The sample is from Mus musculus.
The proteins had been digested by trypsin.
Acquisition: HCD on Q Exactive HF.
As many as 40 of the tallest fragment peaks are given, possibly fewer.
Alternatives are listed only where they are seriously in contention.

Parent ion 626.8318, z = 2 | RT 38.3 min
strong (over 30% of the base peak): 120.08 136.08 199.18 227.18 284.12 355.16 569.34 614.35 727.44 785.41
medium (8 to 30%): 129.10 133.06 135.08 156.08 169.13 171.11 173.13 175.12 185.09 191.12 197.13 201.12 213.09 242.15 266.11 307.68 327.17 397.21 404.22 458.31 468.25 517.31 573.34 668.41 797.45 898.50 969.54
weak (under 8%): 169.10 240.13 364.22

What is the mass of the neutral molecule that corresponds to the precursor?
1251.649 Da, from (m/z − 1.00728) × 2.

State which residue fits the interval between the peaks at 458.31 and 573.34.
gap=115.03; residue=aspartate (D); residue mass=115.03

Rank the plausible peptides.
DPAALPDDVALR
ID confidence: high

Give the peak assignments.
mz,ion
175.12,y1
458.31,y4
573.34,y5
785.41,y7
898.50,y8
969.54,y9
213.09,b2
284.12,b3
355.16,b4
468.25,b5
266.11,b3-H2O
185.09,a2
327.17,a4
240.13,int. PAA
397.21,int. ALPD